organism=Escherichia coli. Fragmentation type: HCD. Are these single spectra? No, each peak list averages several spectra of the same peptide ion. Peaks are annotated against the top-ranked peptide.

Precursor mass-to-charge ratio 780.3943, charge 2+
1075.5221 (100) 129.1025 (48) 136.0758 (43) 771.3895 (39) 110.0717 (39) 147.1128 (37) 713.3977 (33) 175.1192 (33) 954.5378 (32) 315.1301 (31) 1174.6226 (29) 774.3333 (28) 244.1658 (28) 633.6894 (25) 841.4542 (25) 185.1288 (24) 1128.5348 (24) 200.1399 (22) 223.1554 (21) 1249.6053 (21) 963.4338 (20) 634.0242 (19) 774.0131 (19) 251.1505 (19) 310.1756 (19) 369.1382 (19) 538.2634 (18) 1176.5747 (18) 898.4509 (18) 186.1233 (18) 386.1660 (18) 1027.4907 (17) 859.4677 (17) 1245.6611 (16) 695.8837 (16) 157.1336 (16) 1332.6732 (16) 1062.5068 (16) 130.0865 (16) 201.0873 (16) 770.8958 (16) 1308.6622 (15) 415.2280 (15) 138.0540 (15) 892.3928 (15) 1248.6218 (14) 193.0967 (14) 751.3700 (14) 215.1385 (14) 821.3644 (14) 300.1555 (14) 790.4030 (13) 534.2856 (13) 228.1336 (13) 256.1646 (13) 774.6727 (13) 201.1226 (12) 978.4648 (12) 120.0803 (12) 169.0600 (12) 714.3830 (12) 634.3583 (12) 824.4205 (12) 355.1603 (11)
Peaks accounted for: [(129.1025, "y_1-18"), (130.0865, "y_1-17"), (136.0758, "immonium Y"), (147.1128, "y_1"), (169.0600, "b_2-17"), (244.1658, "y_2"), (315.1301, "b_3"), (369.1382, "b_4-17"), (386.1660, "b_4"), (415.2280, "y_4"), (713.3977, "y_7"), (771.3895, "precursor-18^2"), (824.4205, "y_8-17"), (841.4542, "y_8"), (954.5378, "y_9"), (1128.5348, "b_10-17"), (1174.6226, "y_10"), (1245.6611, "y_11")]
Candidate: ANEAY(cam)LQGQLGNPK [secure, 99%]
Formula: C67H106N20O23; Bonds covered: 8 of 13; Protein: Fructose-bisphosphate aldolase class 2 (fbaA, P0AB71); Protein's organism: Escherichia coli; Residues the ladder does not order: A1-E3, G8-L10, G11-N12